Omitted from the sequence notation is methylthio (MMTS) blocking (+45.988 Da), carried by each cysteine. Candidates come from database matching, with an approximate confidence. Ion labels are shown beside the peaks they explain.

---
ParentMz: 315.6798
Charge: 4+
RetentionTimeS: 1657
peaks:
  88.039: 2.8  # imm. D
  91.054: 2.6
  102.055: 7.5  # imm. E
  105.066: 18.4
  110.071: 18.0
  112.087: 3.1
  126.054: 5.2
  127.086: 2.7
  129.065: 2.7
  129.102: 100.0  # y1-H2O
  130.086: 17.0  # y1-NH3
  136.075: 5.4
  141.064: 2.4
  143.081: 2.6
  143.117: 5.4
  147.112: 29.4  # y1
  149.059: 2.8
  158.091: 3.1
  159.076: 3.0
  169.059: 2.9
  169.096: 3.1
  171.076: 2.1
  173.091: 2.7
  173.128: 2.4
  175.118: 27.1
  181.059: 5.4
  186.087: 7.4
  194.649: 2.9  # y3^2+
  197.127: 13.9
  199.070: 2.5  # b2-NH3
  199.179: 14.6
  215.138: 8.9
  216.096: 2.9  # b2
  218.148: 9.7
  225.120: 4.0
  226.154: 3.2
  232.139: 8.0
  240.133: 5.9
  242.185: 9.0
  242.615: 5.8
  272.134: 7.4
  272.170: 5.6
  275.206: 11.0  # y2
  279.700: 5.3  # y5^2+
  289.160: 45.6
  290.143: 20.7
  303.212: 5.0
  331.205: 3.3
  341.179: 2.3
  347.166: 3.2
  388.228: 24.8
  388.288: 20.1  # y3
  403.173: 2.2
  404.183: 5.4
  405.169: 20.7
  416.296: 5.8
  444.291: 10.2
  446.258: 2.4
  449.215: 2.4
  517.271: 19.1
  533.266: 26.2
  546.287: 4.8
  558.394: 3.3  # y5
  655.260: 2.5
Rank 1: SQEKNDGLLKK, probability 0.90
Formula: C53H94N16O19 | Calculated mass: 1258.6881 Da | Measured neutral mass: 1258.690 Da

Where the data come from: Biological source: Saccharomyces cerevisiae. Proteins were proteolysed with trypsin. Tandem mass spectra were obtained on Q Exactive.